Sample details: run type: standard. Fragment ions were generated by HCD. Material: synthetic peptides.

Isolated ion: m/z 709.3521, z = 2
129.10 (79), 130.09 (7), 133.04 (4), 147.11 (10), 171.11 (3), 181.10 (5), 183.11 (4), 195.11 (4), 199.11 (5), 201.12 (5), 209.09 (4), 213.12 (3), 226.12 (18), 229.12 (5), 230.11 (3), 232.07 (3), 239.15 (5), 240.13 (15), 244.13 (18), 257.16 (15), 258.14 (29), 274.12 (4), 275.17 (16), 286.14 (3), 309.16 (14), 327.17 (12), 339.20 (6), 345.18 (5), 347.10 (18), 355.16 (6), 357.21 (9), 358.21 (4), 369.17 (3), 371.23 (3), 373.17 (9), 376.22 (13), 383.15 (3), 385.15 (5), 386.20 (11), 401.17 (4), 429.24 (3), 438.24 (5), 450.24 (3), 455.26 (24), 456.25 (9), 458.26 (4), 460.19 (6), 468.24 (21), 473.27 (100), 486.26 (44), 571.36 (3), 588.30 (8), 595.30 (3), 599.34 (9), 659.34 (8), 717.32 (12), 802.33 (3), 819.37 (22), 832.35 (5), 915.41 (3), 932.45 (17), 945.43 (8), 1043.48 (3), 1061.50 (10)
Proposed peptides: {"LDKEIC[+57.0215]ADPTQK": "99%"}
Mods: carbamidomethylation on C6
Elemental formula: C59H100N16O22S
Mass error: -1.6 ppm
Share of listed intensity explained: 82%
Bonds covered: 10 of 11
Neutral mass: 1416.690 Da
Peak labels: 129.10 = y1-H2O; 130.09 = y1-NH3; 133.04 = imm C(cam); 147.11 = y1; 171.11 = internal PT-CO; 181.10 = internal PT-H2O; 199.11 = internal PT; 201.12 = a2; 229.12 = b2; 230.11 = internal TQ; 232.07 = internal C[+57.0215]A; 244.13 = internal DK; 257.16 = y2-H2O; 258.14 = y2-NH3; 274.12 = internal IC[+57.0215]; 275.17 = y2; 309.16 = internal PTQ-H2O; 327.17 = internal PTQ; 339.20 = b3-H2O; 347.10 = internal C[+57.0215]AD; 355.16 = internal DKE-H2O; 357.21 = b3; 358.21 = y3-H2O; 371.23 = internal KEI; 373.17 = internal DKE; 376.22 = y3; 455.26 = y4-H2O; 458.26 = a4; 460.19 = internal IC[+57.0215]AD; 468.24 = b4-H2O; 473.27 = y4; 486.26 = b4; 588.30 = y5; 595.30 = y10^2+; 599.34 = b5; 659.34 = y6; 802.33 = y7-NH3; 819.37 = y7; 932.45 = y8; 945.43 = b8; 1043.48 = y9-H2O; 1061.50 = y9